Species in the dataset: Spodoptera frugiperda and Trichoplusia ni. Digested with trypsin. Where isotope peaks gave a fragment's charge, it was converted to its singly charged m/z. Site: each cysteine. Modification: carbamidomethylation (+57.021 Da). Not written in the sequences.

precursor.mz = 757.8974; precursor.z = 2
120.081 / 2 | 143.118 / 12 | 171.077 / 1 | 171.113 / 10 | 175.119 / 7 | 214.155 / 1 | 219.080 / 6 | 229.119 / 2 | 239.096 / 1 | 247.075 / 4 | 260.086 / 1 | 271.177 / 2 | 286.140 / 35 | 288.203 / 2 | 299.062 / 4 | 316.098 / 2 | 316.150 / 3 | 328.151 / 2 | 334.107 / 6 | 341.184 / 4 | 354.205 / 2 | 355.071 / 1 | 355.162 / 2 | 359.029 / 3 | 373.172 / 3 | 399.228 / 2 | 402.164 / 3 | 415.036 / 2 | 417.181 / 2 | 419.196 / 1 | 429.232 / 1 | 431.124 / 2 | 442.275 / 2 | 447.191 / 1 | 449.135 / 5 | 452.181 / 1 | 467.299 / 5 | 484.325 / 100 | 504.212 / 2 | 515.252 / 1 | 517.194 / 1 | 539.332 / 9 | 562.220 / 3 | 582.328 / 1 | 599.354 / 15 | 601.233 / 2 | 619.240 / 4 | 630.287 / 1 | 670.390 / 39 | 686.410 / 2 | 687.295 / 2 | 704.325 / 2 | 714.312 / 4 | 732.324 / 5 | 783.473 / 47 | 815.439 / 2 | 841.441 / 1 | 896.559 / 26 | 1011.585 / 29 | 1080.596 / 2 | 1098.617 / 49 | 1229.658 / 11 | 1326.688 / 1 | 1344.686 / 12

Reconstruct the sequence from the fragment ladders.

The precursor is at m/z 757.8974, its charge is 2+, and its neutral mass is 1513.780 Da.

y series, read from the C-terminus, starting from water plus a proton (19.018):
y1 175.119: +156.101 = R
y2 288.203: +113.084 = L/I
y4 484.325: +196.122 = a mass that would fit P + V
y5 599.354: +115.029 = D
y6 670.390: +71.036 = A
y7 783.473: +113.083 = L/I
y8 896.559: +113.086 = L/I
y9 1011.585: +115.026 = D
y10 1098.617: +87.032 = S
y11 1229.658: +131.041 = M
y12 1344.686: +115.028 = D
MH+ exceeds the last y ion by 170.10, corresponding to a mass that would fit A + V, or G + L/I

Beginning at a proton (1.007), read the b ions from the N-terminus:
b2 171.113: +170.106 = a mass that would fit A + V, or G + L/I
b3 286.140: +115.027 = D
b4 417.181: +131.041 = M
b5 504.212: +87.031 = S
b6 619.240: +115.028 = D
b7 732.324: +113.084 = L/I

Partial sequence: [gap 170.106]DMSDLLAD[gap 196.122]LR. Each L may be isoleucine.

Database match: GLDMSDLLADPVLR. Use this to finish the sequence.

170.106: GL, 170.106 by calculation
196.122: PV, 196.121 by calculation
Total: 1513.781 Da calculated, 1513.780 Da from the precursor.

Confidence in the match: near certain
Peak assignments: 175.119 y1 | 288.203 y2 | 484.325 y4 | 599.354 y5 | 670.390 y6 | 783.473 y7 | 896.559 y8 | 1011.585 y9 | 1098.617 y10 | 1229.658 y11 | 1344.686 y12 | 171.113 b2 | 286.140 b3 | 417.181 b4 | 504.212 b5 | 619.240 b6 | 732.324 b7 | 271.177 y2-NH3 | 467.299 y4-NH3 | 582.328 y5-NH3 | 1080.596 y10-H2O | 601.233 b6-H2O | 714.312 b7-H2O | 143.118 a2 | 704.325 a7 | 219.080 int(MS) | 229.119 int(LD) | 247.075 int(DM) | 316.098 int(DMS-H2O) | 316.150 int(SDL) | 334.107 int(DMS) | 429.232 int(SDLL) | 447.191 int(LDMS) | 449.135 int(DMSD)